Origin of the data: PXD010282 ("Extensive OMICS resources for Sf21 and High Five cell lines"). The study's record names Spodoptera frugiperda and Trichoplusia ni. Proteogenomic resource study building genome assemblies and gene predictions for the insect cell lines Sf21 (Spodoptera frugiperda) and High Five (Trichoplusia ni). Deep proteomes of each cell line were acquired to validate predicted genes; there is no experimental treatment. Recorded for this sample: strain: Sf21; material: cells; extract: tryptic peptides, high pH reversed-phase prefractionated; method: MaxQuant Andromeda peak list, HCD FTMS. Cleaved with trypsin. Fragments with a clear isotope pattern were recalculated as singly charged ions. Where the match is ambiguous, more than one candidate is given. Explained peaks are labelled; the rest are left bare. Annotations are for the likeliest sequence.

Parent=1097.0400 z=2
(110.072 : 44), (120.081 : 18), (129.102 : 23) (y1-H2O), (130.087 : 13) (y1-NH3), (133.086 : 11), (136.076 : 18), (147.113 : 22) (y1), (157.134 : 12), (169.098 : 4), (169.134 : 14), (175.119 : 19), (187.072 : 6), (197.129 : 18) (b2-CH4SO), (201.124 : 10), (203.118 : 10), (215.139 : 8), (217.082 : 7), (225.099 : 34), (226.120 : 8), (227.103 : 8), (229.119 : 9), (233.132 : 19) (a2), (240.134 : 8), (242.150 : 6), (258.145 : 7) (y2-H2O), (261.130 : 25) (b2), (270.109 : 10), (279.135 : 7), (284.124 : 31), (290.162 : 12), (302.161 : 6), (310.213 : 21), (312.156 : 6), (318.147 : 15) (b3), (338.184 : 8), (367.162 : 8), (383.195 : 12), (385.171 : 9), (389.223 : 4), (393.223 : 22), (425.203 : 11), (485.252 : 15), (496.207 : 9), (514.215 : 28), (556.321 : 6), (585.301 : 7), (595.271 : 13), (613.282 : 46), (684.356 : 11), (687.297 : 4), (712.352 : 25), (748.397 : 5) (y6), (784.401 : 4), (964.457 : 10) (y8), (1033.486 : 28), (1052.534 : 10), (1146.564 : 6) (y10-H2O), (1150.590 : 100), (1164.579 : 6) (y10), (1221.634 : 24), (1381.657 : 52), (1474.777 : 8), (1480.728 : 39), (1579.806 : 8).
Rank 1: M[Oxidation]IGVGAADGQITVTDMDLIEK
Confidence: 75%
Neutral mass: 2192.065 Da